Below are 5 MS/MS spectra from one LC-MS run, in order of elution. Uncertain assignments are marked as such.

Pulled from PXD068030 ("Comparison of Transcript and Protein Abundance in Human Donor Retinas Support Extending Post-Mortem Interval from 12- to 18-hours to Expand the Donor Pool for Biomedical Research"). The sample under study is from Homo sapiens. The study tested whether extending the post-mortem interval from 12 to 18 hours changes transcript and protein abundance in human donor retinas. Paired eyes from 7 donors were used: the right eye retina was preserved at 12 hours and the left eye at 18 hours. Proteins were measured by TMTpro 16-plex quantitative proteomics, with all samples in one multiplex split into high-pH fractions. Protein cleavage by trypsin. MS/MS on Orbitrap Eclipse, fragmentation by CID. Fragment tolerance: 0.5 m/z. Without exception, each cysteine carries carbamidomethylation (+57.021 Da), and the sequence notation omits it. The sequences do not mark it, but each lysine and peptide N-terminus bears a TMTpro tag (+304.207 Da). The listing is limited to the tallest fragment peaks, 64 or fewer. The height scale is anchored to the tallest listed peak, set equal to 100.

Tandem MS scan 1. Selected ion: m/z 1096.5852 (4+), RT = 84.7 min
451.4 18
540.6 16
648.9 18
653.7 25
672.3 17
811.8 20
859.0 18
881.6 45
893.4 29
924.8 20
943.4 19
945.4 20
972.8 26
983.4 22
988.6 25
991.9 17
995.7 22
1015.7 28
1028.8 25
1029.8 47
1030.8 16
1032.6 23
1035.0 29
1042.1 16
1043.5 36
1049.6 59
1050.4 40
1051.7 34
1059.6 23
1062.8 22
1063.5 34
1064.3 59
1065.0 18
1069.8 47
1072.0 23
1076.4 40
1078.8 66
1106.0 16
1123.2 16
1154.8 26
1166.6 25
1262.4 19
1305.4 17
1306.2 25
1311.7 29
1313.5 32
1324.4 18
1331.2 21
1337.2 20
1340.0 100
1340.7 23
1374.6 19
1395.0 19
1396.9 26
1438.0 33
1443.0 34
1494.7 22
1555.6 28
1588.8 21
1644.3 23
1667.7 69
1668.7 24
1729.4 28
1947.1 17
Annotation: y1 (451.4), y20 3+ (943.4), b7 (1028.8), y7-NH3 (1032.6), y7 (1049.6), y14 2+ (1069.8), b17 2+ (1123.2), y18 2+ (1305.4), y19 2+ (1340.7), b11 (1555.6), b24 2+ (1667.7)
Candidates, best first:
  GWVLGPNNYYSFASQQQKPEDTTIPSTELAK via the M+1 peak [speculative]
  GWVLGPN[Deamidated]NYYSFASQQQKPEDTTIPSTELAK [speculative]
  GWVLGPNN[Deamidated]YYSFASQQQKPEDTTIPSTELAK [speculative]

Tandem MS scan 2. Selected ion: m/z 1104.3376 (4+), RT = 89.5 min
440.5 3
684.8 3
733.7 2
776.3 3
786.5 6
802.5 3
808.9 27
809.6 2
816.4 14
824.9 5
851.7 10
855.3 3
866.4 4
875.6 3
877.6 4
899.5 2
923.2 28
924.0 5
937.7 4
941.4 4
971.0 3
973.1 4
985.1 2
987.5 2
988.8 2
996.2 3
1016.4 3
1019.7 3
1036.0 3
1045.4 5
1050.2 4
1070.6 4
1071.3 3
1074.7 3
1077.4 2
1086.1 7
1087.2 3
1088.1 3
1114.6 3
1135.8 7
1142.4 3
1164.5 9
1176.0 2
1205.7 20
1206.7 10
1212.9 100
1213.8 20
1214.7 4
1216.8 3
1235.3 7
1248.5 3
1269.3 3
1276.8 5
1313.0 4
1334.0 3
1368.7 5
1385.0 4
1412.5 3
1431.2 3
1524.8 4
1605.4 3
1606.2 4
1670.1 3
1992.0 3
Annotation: y17 3+ (808.9), y4-NH3 (809.6), y18 3+ (851.7), b5 (877.6), y20 3+ (923.2), y5 (941.4), y15 2+ (1135.8), y16 2+ (1164.5), b8 (1205.7), b8 iso1 (1206.7), y17 2+ (1212.9), y18 2+ (1276.8), y9 (1368.7), y24 2+ (1605.4)
Candidates, best first:
  TLQMVTNLPCSVTLQPGPEDAGKPCGIDFEVK [good]
Modifications: only the fixed ones | Molecular formula: C175[13C]21H320N42[15N]6O59S3 | Precursor mass error: +0.2 ppm | Specificity: one end was not made by the enzyme

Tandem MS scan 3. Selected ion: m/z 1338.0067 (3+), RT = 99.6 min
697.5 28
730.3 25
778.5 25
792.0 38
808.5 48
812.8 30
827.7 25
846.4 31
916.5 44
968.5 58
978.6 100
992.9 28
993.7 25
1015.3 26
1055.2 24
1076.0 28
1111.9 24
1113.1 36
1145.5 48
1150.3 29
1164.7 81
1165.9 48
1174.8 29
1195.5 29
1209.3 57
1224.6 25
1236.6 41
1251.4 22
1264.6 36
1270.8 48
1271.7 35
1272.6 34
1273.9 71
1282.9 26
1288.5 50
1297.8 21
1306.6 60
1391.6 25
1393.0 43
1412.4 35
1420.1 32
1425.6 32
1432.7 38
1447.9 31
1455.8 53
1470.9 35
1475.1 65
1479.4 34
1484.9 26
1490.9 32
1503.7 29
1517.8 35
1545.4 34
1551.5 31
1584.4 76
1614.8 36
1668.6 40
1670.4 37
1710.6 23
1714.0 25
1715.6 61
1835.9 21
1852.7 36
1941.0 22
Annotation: y5 (808.5), y7 (978.6), y16 2+ (992.9), y8 (1164.7), y8 iso1 (1165.9), b9 (1282.9), y26 2+ (1479.4), b12 (1614.8), b13 (1714.0), b16 (1941.0)
Candidates, best first:
  VNYGQSTDINAFVGAVSLSCSDSGLWAVEGGNK via the M+1 peak [fair]
  VNYGQSTDIN[Deamidated]AFVGAVSLSCSDSGLWAVEGGNK [speculative]
  VN[Deamidated]YGQSTDINAFVGAVSLSCSDSGLWAVEGGNK [speculative]

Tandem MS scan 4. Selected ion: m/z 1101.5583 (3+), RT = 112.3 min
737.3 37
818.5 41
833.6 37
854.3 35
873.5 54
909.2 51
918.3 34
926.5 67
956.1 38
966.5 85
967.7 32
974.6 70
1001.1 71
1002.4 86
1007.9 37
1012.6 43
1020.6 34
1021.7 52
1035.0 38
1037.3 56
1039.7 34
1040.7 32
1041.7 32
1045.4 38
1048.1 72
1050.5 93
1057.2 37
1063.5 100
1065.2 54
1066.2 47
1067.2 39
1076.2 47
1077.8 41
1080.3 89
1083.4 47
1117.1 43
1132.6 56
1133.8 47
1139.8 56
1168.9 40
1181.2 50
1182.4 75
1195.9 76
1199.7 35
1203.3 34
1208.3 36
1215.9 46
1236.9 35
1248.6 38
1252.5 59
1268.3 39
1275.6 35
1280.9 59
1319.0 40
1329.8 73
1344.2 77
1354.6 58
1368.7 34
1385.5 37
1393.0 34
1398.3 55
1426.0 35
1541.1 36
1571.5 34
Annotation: y7 (737.3), b6 or b14 2+ (974.6), b17 2+ (1139.8), b21 2+ (1319.0), y13 (1354.6), b9 (1368.7)
Candidates, best first:
  ADQELICFSHESIICGITSVAFSLSGR via the M+1 peak [tentative]

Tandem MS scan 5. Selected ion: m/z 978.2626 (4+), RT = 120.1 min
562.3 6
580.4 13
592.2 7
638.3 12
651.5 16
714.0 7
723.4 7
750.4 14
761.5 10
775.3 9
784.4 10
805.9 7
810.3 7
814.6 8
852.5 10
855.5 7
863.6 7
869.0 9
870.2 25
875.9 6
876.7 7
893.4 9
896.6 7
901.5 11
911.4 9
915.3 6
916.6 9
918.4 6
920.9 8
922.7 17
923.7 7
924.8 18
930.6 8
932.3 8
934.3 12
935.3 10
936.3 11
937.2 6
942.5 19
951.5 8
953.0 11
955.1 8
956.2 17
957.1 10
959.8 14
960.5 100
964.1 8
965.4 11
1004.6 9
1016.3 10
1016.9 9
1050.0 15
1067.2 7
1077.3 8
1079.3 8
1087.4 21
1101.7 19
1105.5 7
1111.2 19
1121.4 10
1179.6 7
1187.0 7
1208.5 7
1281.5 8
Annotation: y2-H2O (562.3), y2 (580.4), y3 (651.5), y4 (750.4), y5 (863.6), b5 (870.2), b16-H2O 2+ (955.1), b16 2+ (964.1), b6-H2O (965.4), y17 2+ (1077.3), b18 2+ (1101.7), b20 2+ (1179.6), b22 2+ (1281.5)
Candidates, best first:
  AFM[Oxidation]EALQAGADISMIGQFGVGFYSAYLVAEK via the M+1 peak [tentative]
  AFMEALQAGADISM[Oxidation]IGQFGVGFYSAYLVAEK via the M+1 peak [speculative]